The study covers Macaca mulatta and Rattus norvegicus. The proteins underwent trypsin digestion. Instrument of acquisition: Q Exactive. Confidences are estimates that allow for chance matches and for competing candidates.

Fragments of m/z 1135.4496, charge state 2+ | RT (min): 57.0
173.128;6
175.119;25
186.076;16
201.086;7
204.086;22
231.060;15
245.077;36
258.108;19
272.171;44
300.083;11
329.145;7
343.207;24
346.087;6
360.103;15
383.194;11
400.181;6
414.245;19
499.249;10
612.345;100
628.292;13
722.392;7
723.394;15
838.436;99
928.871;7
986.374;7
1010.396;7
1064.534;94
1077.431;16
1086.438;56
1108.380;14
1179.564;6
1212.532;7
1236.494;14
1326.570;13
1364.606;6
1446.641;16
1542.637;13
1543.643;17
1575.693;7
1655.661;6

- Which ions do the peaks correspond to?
  175.119 -> y1, 201.086 -> internal-EA, 258.108 -> internal-AGE, 272.171 -> y2, 329.145 -> internal-AGEA, 343.207 -> y3, 414.245 -> y4, 499.249 -> b6, 612.345 -> y6, 628.292 -> b7, 838.436 -> y8, 1064.534 -> y10, 1108.380 -> b11-H3PO4, 1179.564 -> y11

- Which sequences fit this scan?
    VAGEAAET(+79.97)DS(+79.97)DPEPEPTAAPR: high

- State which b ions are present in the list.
  b6 and b7.

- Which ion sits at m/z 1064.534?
  That's y10 at m/z 1064.534, in other words the last 10 residues (PEPEPTAAPR), charge 1+.